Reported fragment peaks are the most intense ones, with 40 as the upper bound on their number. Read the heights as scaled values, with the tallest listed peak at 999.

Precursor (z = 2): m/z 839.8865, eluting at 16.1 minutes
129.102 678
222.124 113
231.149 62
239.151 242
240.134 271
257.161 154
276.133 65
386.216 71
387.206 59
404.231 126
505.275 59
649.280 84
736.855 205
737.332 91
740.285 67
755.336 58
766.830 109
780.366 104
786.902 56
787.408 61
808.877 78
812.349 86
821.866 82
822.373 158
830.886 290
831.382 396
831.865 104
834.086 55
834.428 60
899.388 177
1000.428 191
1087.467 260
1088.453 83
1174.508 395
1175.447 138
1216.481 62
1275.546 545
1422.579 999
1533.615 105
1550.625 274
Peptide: KQFTSSTSYNRGDST
Confidence in the match: near certain, 99%
Mods: none; Calculated mass: 1677.7594 Da; Precursor mass error: -0.6 ppm; Explained intensity: 74%; Protein: Fibrinogen alpha chain (FGA, P02671); Protein positions: 581-595
Annotation: 239.15 b2-H2O, 240.13 b2-NH3, 257.16 b2, 276.13 int(QF), 386.22 b3-H2O, 387.21 b3-NH3, 404.23 b3, 505.28 b4, 649.28 y6, 736.86 b13 2+, 766.83 y14-H2O 2+, 780.37 b7, 812.35 y7, 830.89 p-H2O 2+, 831.38 p-NH3 2+, 899.39 y8, 1000.43 y9, 1087.47 y10, 1088.45 y10 isotope, 1174.51 y11, 1275.55 y12, 1422.58 y13, 1533.62 y14-NH3, 1550.63 y14

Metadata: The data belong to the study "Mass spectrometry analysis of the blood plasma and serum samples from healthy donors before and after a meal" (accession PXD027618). The sample was prepared from Homo sapiens. Sample conditions: material: blood serum; clinical group: healthy; extract: endogenous peptides (below 10 kDa ultrafiltrate, C18 desalted). The peptides under study were measured in the absence of a protease digestion step. The mass spectrometer used for acquisition was Q Exactive HF.